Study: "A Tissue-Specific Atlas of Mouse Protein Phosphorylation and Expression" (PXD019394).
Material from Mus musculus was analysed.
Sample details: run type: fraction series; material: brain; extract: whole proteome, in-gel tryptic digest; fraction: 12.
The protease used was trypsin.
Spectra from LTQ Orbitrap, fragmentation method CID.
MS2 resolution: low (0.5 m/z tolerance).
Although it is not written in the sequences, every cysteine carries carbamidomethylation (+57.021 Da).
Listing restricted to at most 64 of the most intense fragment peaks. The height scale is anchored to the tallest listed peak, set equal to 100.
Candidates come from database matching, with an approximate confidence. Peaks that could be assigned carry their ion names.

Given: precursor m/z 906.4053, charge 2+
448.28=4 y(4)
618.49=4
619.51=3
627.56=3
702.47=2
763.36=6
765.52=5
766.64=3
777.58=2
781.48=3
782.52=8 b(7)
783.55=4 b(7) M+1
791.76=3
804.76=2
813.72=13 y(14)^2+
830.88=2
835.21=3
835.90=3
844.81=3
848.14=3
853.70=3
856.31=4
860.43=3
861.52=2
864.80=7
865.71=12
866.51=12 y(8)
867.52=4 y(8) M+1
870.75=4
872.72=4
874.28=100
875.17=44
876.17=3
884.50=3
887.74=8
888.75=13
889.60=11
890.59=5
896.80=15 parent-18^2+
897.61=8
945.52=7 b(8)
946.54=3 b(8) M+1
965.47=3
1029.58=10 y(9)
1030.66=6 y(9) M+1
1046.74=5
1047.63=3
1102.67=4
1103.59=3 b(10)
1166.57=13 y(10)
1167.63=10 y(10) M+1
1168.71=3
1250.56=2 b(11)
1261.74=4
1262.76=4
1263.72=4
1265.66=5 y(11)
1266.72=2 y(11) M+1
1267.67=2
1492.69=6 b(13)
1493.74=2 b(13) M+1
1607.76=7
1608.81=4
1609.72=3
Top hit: GQTCVVHYTGM[+15.9949]LEDGK at M+1
Posterior probability: 0.90
Formula: C75H119N21O27S2 | Theoretical neutral mass: 1809.8026 Da | Backbone bonds with an ion: 9 of 15 | Protein match: Peptidyl-prolyl cis-trans isomerase FKBP1A (Fkbp1a, P26883) | Order not fixed by the main ion series: G1-Q2, T3-V5, T9-G10, D14-K16